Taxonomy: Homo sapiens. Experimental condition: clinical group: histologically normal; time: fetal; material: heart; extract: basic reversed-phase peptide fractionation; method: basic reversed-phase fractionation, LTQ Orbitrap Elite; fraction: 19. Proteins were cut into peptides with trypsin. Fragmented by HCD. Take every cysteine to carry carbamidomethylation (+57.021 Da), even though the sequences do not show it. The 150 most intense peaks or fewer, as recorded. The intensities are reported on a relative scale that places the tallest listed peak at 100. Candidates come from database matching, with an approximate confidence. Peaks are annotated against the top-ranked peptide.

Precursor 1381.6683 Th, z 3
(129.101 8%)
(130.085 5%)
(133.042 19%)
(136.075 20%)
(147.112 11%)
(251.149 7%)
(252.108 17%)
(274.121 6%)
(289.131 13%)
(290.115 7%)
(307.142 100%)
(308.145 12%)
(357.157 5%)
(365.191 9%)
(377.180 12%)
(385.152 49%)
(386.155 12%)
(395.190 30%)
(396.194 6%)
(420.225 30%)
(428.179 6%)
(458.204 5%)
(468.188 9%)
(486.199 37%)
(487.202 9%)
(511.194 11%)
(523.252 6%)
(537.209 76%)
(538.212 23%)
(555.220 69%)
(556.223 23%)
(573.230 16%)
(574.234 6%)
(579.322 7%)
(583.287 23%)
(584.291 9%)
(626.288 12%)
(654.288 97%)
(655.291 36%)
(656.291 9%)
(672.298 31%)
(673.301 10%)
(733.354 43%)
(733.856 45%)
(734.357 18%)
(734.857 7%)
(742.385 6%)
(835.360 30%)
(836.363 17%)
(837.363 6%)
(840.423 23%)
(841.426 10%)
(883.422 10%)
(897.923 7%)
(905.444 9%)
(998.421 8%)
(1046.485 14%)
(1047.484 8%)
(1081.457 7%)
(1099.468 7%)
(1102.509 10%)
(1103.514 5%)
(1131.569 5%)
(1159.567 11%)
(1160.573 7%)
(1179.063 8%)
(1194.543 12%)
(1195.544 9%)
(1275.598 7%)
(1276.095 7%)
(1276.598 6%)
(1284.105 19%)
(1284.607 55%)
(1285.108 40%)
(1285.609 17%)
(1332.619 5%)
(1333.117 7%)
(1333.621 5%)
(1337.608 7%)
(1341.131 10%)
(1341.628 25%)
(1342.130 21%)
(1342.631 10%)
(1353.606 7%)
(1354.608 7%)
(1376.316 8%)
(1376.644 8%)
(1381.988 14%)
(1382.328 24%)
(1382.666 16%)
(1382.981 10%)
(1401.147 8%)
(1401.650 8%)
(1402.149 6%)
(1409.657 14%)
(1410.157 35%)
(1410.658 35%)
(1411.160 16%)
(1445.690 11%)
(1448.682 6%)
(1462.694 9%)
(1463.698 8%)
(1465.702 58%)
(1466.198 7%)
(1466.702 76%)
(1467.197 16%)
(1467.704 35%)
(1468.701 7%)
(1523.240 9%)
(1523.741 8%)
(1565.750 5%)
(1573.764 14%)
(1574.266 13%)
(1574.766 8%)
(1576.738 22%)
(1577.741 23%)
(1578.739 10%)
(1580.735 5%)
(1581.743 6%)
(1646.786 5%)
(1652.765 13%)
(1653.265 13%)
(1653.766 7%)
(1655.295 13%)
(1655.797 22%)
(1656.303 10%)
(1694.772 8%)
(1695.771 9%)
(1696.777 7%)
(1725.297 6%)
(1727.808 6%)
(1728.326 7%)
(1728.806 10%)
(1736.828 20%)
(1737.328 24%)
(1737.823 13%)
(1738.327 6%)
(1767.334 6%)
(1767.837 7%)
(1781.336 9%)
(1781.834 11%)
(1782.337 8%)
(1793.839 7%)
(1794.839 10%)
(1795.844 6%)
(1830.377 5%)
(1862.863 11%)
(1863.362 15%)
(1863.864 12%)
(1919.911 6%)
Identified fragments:
147.11 y1 +K
307.14 y2 +C
420.23 y3 +I
583.29 y4 +Y
840.42 y7 +SGL
1465.70 y12
733.35 y12(2+)
1694.77 y14 +ND
1793.84 y15 +V
1284.11 y23(2+)
1341.13 y24(2+) +N
1409.66 y25(2+) +H
385.15 b3 +[-17.0265]-QLC
486.20 b4 +T
573.23 b5 +S
672.30 b6 +V
835.36 b7 +Y
998.42 b8 +Y
1099.47 b9 +T
1462.69 b12 +IIH
1576.74 b13 +N
129.10 y1-18
130.09 y1-17
289.13 y2-18
290.12 y2-17
1448.68 y12-17
1275.60 y23-17(2+)
1332.62 y24-17(2+)
1401.15 y25-17(2+)
1727.81 y30-17(2+)
468.19 b4-18
555.22 b5-18
654.29 b6-18
1081.46 b9-18
1194.54 b10-18
357.16 a3
458.20 a4
251.15 int. IH
252.11 int. HN
274.12 int. LC
365.19 int. IHN
428.18 int. YYT
626.29 int. PQRED
133.04 C(cam) immonium
136.08 Y immonium
308.15 y2 isotope
386.16 b3 isotope
487.20 b4 isotope
556.22 b5-18 isotope
574.23 b5 isotope
584.29 y4 isotope
655.29 b6-18 isotope
656.29 b6-18 2nd isotope
673.30 b6 isotope
733.86 y12(2+) isotope
734.36 y12(2+) 2nd isotope
734.86 y12(2+) 3rd isotope
836.36 b7 isotope
837.36 b7 2nd isotope
841.43 y7 isotope
1195.54 b10-18 isotope
1276.10 y23-17(2+) isotope
1276.60 y23-17(2+) 2nd isotope
1284.61 y23(2+) isotope
1285.11 y23(2+) 2nd isotope
1285.61 y23(2+) 3rd isotope
1333.12 y24-17(2+) isotope
1333.62 y24-17(2+) 2nd isotope
1341.63 y24(2+) isotope
1342.13 y24(2+) 2nd isotope
1342.63 y24(2+) 3rd isotope
1401.65 y25-17(2+) isotope
1402.15 y25-17(2+) 2nd isotope
1410.16 y25(2+) isotope
1410.66 y25(2+) 2nd isotope
1411.16 y25(2+) 3rd isotope
1463.70 b12 isotope
1466.70 y12 isotope
1467.70 y12 2nd isotope
1468.70 y12 3rd isotope
1577.74 b13 isotope
1578.74 b13 2nd isotope
1695.77 y14 isotope
1696.78 y14 2nd isotope
1794.84 y15 isotope
1795.84 y15 2nd isotope
Match: [-17.0265]-QLCTSVYYTIIHNPNGSGTFIVNDPQREDSGLYICK, 99%
Modified residues: cyclisation to pyroglutamate on the N-terminus
Elemental formula: C182H276N48O59S2
Calculated monoisotopic mass: 4141.9514 Da
Source protein: Titin (TTN, Q8WZ42)
Residues whose order the peaks leave open: Q1-C3, P14-I21, N23-D24, P25-D29, S30-L32